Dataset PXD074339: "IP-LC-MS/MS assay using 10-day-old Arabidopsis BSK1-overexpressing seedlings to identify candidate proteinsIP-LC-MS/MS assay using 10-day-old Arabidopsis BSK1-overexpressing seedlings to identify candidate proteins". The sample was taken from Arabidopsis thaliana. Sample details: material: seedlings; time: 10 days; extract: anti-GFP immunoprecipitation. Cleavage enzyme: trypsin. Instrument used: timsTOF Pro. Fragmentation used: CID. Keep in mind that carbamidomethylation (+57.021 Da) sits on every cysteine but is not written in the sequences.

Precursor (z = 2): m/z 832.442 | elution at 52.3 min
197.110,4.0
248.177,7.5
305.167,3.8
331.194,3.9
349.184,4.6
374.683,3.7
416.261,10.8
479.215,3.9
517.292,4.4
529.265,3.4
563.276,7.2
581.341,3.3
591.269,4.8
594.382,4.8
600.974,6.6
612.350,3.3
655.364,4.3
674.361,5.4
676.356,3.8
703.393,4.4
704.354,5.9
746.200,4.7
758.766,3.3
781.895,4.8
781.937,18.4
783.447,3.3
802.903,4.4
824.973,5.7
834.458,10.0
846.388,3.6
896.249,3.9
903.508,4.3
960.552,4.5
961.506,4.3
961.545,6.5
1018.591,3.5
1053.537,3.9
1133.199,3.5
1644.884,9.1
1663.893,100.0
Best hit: TPMGGFLGSLSSLPATK
Assignment confidence: highly likely
Modified residues: none; Theoretical neutral mass: 1662.8651 Da; Share of listed intensity explained: 45%; Bond coverage: 3 of 16; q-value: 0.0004; Measured neutral mass: 1662.869 Da
Assigned peaks: 416.261 = y4; 563.276 = a6; 591.269 = b6; 676.356 = a7; 704.354 = b7; 960.552 = y10; 1663.893 = prec